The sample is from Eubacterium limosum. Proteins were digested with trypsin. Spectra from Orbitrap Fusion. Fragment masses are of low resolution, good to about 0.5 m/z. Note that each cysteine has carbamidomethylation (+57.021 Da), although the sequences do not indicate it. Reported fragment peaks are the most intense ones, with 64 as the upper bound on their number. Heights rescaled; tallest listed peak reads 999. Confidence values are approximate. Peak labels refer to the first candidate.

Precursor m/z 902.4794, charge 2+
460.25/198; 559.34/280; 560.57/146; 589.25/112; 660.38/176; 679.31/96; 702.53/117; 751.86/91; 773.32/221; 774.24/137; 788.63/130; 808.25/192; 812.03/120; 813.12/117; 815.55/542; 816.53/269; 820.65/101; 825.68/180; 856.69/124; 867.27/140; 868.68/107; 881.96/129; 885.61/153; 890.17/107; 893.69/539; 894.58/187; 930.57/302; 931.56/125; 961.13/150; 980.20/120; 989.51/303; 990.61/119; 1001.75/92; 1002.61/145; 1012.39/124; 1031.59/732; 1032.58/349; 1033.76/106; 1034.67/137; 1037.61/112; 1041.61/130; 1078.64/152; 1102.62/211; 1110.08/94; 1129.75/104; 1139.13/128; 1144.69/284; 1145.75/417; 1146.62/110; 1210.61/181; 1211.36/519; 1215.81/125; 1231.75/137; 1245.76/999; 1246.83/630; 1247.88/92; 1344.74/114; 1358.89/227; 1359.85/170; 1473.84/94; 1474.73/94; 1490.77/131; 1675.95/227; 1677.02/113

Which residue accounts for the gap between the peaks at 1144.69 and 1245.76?
The match is threonine (T): gap 101.07, residue mass 101.05.

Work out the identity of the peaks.
  460.25 y(4)
  589.25 y(5) +E
  702.53 y(6) +I
  815.55 y(7) +L
  930.57 y(8) +D
  1031.59 y(9) +T
  1144.69 y(10) +L
  1245.76 y(11) +T
  1358.89 y(12) +I
  1675.95 y(15) +GEM
  559.34 b(5)
  660.38 b(6) +T
  989.51 b(9) +LTD
  1102.62 b(10) +L
  1215.81 b(11) +I
  1344.74 b(12) +E
  1473.84 b(13) +E
  893.69 precursor-H2O++
  816.53 y(7) M+1
  931.56 y(8) M+1
  990.61 b(9) M+1
  1032.58 y(9) M+1
  1246.83 y(11) M+1
  1359.85 y(12) M+1
  1474.73 b(13) M+1
  1677.02 y(15) M+1

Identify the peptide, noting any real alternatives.
KGEMITLTDLIEEVGR (prob. 99%)